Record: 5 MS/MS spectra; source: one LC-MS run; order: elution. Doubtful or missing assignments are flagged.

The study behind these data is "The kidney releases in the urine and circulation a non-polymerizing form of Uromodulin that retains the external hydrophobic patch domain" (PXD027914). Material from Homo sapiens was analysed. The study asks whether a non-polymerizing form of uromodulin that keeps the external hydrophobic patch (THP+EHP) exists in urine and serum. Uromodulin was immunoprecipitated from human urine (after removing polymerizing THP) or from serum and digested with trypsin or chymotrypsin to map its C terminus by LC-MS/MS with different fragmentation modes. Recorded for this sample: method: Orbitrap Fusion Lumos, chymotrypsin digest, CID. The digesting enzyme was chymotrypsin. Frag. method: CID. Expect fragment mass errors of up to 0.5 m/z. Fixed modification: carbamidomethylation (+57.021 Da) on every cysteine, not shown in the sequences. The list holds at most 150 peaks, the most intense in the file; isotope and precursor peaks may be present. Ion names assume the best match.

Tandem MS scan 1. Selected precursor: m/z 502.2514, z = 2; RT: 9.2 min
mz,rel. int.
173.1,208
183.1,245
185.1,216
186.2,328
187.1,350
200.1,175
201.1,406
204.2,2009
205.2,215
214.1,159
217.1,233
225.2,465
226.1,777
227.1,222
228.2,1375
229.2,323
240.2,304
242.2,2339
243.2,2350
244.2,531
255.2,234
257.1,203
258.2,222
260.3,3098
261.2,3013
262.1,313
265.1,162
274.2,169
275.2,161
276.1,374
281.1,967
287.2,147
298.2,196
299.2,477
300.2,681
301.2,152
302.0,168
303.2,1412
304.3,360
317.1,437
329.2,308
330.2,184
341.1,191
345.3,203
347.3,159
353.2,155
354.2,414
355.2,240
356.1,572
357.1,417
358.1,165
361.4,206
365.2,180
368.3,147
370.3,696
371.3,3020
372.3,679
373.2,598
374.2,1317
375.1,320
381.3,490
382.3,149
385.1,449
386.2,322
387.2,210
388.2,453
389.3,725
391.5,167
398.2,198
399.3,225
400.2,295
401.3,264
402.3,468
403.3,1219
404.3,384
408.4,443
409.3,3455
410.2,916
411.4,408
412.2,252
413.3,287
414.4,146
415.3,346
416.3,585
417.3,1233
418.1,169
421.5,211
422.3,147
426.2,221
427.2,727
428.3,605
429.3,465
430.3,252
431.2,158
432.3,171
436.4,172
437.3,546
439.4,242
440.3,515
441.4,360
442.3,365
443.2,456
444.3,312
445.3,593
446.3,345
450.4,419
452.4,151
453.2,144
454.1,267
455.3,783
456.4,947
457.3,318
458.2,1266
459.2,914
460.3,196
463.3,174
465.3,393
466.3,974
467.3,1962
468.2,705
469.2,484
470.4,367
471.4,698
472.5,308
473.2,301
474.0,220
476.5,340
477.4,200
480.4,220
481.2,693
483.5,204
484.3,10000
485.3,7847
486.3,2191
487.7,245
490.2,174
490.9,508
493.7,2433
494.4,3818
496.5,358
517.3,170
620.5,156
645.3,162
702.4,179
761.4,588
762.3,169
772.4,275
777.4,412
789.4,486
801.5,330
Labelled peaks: 260.3 y2+ +KL, 389.3 y3+ +E, 761.4 y6+ +ENE, 243.2 b2+ +LE, 242.2 y2-H2O+, 371.3 y3-H2O+, 225.2 b2-H2O+, 354.2 b3-H2O+, 458.2 a4+, 762.3 y6+ isotope
Top hit: LEENEEKL (45%); EIQDEELK (40%); none of these (15%)
More than one peptide fits the precursor and some of the fragments.

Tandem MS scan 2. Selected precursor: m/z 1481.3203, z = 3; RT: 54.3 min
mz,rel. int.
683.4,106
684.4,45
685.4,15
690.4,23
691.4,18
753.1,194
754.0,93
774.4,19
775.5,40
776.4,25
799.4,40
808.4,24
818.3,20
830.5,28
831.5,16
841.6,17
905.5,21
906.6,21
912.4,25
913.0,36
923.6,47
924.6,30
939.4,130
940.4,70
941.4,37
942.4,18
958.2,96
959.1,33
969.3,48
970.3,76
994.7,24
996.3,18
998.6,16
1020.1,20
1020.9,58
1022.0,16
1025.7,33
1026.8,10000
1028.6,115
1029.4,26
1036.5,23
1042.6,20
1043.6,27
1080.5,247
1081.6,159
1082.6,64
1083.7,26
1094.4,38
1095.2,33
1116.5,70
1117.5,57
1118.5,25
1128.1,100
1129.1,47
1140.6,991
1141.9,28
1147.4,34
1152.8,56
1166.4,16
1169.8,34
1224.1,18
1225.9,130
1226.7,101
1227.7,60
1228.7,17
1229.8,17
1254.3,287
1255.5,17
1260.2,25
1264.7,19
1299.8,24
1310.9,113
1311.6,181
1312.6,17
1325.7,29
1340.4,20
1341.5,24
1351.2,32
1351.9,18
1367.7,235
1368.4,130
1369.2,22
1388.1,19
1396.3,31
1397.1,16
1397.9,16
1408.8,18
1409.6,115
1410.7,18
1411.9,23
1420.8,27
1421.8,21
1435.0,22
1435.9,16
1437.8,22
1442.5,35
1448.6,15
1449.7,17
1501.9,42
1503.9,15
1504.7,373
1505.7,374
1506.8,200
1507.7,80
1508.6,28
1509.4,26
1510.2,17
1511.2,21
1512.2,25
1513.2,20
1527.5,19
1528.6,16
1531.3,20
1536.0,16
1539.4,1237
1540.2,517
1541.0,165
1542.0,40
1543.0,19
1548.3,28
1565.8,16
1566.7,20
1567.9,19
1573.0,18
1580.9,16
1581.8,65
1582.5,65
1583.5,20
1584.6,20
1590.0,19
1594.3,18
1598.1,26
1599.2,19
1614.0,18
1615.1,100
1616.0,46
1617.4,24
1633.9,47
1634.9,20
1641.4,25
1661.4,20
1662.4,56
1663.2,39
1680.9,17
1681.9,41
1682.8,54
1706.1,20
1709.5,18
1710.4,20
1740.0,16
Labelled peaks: no assignments
Top hit: unassigned

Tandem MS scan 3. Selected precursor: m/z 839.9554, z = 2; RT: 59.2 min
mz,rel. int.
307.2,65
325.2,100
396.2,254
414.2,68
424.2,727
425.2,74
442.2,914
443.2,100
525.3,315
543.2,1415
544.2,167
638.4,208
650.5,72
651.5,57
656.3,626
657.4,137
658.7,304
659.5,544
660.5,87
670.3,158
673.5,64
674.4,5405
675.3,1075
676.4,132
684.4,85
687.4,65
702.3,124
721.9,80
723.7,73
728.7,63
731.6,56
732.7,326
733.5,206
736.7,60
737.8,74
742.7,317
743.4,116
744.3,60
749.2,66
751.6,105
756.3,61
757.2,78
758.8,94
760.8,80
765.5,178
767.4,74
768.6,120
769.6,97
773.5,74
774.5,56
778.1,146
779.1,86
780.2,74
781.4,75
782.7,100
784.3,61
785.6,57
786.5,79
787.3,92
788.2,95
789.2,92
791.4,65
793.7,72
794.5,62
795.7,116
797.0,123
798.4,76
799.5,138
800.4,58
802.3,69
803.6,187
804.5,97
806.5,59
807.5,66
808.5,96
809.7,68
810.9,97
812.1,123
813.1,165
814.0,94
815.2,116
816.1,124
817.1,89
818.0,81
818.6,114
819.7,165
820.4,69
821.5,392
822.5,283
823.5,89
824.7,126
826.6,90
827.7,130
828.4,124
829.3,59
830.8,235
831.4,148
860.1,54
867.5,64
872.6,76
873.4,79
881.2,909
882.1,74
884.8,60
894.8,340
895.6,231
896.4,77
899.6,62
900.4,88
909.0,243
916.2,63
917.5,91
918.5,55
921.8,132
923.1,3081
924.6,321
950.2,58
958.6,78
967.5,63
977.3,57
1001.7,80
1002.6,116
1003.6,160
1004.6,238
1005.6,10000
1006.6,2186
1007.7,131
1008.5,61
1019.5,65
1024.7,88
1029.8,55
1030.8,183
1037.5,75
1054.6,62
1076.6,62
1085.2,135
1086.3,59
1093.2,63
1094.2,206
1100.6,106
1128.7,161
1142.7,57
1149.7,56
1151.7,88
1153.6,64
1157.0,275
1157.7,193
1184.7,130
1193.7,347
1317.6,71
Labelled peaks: no assignments
Top hit: no reliable match

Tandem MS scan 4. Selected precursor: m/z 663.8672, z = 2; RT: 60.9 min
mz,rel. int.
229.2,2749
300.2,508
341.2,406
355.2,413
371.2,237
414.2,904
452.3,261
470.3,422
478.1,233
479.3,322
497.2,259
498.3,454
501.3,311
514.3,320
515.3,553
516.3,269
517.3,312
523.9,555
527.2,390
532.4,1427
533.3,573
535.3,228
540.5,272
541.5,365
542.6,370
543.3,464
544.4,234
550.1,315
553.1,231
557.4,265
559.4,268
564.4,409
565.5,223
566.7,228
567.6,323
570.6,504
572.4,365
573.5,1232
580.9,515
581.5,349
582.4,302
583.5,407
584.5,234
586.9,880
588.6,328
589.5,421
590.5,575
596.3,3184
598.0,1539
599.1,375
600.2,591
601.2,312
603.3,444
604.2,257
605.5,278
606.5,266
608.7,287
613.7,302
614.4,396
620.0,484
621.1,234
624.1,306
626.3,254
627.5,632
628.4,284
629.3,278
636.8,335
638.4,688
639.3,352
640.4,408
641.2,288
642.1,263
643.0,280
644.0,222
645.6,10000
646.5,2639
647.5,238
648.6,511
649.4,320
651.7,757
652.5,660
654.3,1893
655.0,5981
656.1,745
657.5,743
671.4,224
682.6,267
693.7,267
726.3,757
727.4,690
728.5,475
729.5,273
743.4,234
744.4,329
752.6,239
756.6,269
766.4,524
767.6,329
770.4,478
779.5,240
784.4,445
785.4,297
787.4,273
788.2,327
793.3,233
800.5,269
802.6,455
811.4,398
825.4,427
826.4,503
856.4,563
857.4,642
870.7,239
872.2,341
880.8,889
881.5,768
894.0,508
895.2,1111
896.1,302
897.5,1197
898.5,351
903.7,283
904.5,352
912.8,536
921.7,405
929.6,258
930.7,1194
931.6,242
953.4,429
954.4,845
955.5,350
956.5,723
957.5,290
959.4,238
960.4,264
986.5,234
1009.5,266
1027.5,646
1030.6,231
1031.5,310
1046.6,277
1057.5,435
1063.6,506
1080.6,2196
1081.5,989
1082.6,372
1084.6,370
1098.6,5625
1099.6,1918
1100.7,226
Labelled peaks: 229.2 y2+ +PL, 300.2 y3+ +A, 543.3 y5+ +NE, 671.4 y6+ +Q, 770.4 y7+ +V, 956.5 y9+ +VS, 1084.6 y10+ +K, 371.2 b3+ +ELK, 470.3 b4+ +V, 557.4 b5+ +S, 784.4 b7+ +VQ, 1027.5 b9+ +NE, 1098.6 b10+ +A, 654.3 y6-NH3+, 452.3 b4-H2O+, 1080.6 b10-H2O+, 655.0 precursor-H2O++, 957.5 y9+ isotope, 1099.6 b10+ isotope
Top hit: ELKVSVQNEAPL (99%)
Monoisotopic mass: 1325.7191 Da
Bond coverage: 8 of 11
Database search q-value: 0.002
Protein's organism: Homo sapiens
Residues whose order the peaks leave open: E1-L2, N8-E9, P11-L12

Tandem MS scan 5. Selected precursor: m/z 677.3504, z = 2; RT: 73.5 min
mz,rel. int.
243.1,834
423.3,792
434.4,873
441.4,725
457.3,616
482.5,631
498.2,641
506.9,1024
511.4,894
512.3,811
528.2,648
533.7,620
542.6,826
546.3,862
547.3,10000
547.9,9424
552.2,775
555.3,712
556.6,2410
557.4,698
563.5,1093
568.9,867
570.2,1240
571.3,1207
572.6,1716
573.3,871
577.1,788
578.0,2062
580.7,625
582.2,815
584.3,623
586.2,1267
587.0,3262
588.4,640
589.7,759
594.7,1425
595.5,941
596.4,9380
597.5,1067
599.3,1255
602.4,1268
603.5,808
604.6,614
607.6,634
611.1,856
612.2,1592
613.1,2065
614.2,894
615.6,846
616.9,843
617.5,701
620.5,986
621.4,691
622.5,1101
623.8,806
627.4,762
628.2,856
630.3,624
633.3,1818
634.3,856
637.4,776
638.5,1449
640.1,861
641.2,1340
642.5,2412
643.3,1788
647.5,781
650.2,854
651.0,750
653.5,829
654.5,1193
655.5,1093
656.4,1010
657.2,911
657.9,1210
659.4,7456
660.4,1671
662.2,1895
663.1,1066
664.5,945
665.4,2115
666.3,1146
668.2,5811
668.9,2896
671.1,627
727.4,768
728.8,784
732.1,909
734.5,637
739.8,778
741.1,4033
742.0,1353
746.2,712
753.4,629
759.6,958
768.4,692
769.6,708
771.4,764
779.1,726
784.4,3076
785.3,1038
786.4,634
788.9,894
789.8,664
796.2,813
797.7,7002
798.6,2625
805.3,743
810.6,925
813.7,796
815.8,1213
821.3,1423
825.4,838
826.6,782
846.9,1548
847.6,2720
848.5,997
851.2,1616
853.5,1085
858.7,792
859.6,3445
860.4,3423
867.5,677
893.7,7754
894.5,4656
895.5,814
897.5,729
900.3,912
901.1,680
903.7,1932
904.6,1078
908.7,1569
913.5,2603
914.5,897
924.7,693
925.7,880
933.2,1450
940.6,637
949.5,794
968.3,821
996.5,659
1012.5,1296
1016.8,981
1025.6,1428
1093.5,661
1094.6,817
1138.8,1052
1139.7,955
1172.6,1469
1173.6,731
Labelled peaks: 586.2 y4+, 784.4 y6+ +PT, 913.5 y7+ +E, 1012.5 y8+ +V, 506.9 y8++, 563.5 y9++ +I, 441.4 b4+, 570.2 b5+ +E, 768.4 b7+ +PT, 897.5 b8+ +E, 1025.6 b9+ +K, 1172.6 b10+ +F, 587.0 b10++, 423.3 b4-H2O+, 552.2 b5-H2O+, 668.2 precursor-H2O++, 785.3 y6+ isotope, 914.5 y7+ isotope, 1173.6 b10+ isotope
Top hit: EVIVEPTEKFY (90%)
Monoisotopic mass: 1352.6864 Da
Bond coverage: 8 of 10
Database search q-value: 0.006
Protein's organism: Homo sapiens
Residues whose order the peaks leave open: E1-V2, P6-T7